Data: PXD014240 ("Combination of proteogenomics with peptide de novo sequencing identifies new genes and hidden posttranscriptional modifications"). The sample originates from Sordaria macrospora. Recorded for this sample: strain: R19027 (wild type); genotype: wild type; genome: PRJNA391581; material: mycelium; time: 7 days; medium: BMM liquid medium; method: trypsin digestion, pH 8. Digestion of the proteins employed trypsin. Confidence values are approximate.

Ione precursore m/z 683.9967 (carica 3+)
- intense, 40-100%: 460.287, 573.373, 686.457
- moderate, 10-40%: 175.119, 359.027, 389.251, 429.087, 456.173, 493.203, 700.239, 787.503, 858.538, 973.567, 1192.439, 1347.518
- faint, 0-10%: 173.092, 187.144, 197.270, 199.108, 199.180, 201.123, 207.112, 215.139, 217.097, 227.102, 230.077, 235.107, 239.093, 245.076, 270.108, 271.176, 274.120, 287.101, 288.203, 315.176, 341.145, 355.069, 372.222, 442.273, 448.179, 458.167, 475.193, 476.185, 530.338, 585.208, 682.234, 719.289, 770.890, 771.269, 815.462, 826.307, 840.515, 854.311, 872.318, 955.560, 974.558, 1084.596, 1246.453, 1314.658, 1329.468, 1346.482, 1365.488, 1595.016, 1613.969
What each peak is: 175.119 y_1 +R, 288.203 y_2 +L, 389.251 y_3 +T, 460.287 y_4 +A, 573.373 y_5 +L, 686.457 y_6 +L, 787.503 y_7 +T, 858.538 y_8 +A, 973.567 y_9 +D, 235.107 b_2 +FS, 493.203 b_5 +GSN, 1192.439 b_11, 271.176 y_2-17, 372.222 y_3-17, 442.273 y_4-18, 955.560 y_9-18, 1084.596 y_10-18, 1314.658 y_12-17, 217.097 b_2-18, 274.120 b_3-18, 475.193 b_5-18, 1246.453 b_12-17, 207.112 a_2, 173.092 int AT, 187.144 int TL-28, 199.108 int PE-28, 215.139 int TL, 227.102 int PE, 230.077 int ND, 245.076 int DE, 341.145 int NPE, 456.173 int PEND, 700.239 int PENDED
Call: FSGSNPENDEDATLLATLR (prob. 99%)
Calculated mass: 2048.9651 Da
Error: +1.6 ppm
Matched intensity: 75%
Bond coverage: 11 of 18
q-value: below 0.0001
Protein's organism: Sordaria macrospora
Measured neutral mass: 2048.968 Da
Residues the ladder does not order: F1-S2, G3-N5, P6-E10